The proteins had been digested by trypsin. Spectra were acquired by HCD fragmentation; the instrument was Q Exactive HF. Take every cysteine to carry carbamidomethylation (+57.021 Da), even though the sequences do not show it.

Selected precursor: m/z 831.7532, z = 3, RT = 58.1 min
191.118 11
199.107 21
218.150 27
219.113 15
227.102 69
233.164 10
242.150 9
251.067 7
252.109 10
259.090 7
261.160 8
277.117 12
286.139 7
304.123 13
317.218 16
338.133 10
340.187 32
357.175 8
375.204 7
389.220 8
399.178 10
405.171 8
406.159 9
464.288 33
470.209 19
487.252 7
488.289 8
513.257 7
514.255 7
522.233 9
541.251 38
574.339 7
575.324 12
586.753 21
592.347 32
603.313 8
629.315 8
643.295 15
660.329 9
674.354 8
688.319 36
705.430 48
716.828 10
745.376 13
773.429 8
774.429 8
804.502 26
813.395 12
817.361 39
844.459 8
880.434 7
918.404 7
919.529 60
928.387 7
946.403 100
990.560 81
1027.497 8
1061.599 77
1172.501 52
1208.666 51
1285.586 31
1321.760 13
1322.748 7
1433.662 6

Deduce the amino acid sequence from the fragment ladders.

Precursor: m/z 831.7532; charge: 3+; neutral mass: 2492.238 Da.

y series, C-terminal end first, starting from the mass of water plus a proton (19.018):
y2 218.150: +199.132 = a gap (could be A + K, in either order)
y3 317.218: +99.068 = V
y4 464.288: +147.070 = F
y5 592.347: +128.059 = Q
y6 705.430: +113.083 = L/I
y7 804.502: +99.072 = V
y8 919.529: +115.027 = D
y9 990.560: +71.031 = A
y10 1061.599: +71.039 = A
y11 1208.666: +147.067 = F
y12 1321.760: +113.094 = L/I
The whole peptide (MH+) lies 1171.49 above the last y ion, matching an unread stretch

b ladder as read from the N-terminus, with a proton (1.007) as the base:
b? 252.109: +251.102 = a gap (could be H + N, in either order)
b? 399.178: +147.069 = F
b? 470.209: +71.031 = A
b? 541.251: +71.042 = A
b? 688.319: +147.068 = F
b? 817.361: +129.042 = E
b? 946.403: +129.042 = E
b? 1172.501: +226.098 = a gap (could be E + P, in either order)
b? 1285.586: +113.085 = L/I

That gives [251.102]FAAFEE[226.098]LFAADVLQFV[199.132]; these steps do not settle the rest. L stands for leucine or isoleucine, which have the same mass.

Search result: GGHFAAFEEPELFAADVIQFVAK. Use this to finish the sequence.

251.102 = GGH (calculated 251.102)
226.098 = PE (calculated 226.095)
199.132 = AK (calculated 199.132)
Calculated mass 2492.238 Da; observed 2492.238 Da.

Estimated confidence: almost certain
Labelled peaks: 218.150 y2 | 317.218 y3 | 464.288 y4 | 592.347 y5 | 705.430 y6 | 804.502 y7 | 919.529 y8 | 990.560 y9 | 1061.599 y10 | 1208.666 y11 | 1321.760 y12 | 774.429 y14^2+ | 252.109 b3 | 399.178 b4 | 470.209 b5 | 541.251 b6 | 688.319 b7 | 817.361 b8 | 946.403 b9 | 522.233 b10^2+ | 1172.501 b11 | 586.753 b11^2+ | 1285.586 b12 | 643.295 b12^2+ | 716.828 b13^2+ | 575.324 y5-NH3 | 928.387 b9-H2O | 513.257 a6 | 660.329 a7 | 918.404 a9 | 191.118 FA-CO internal | 199.107 EP-CO internal | 219.113 FA internal | 227.102 EP internal | 233.164 LF-CO internal | 242.150 IQ internal | 259.090 EE internal | 261.160 LF internal | 277.117 FE internal | 286.139 ADV internal | 340.187 PEL internal | 357.175 AADV internal | 375.204 QFV internal | 389.220 IQF internal | 406.159 FEE internal | 487.252 PELF internal | 488.289 VIQF internal